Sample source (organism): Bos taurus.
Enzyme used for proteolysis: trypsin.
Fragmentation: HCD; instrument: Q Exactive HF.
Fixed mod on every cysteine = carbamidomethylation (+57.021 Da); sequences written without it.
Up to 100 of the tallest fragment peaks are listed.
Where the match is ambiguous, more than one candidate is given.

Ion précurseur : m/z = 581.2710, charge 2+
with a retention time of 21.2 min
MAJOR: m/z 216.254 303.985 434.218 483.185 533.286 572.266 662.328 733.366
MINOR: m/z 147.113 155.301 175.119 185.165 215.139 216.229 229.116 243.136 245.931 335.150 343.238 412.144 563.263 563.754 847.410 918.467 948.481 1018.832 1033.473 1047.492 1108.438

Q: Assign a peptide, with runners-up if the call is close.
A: QGENAEVVCR
Reliability: confident, 99%

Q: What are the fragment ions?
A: [(175.12, "y_1"), (335.15, "y_2"), (434.22, "y_3"), (533.29, "y_4"), (662.33, "y_5"), (733.37, "y_6"), (847.41, "y_7"), (1033.47, "y_9"), (412.14, "b_4-NH3"), (483.19, "b_5-NH3"), (572.27, "parent-H2O^2+"), (229.12, "internal-EV")]

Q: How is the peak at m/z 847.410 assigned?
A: m/z 847.410 is due to y_7, that is, the last 7 residues (NAEVVCR), charge 1+.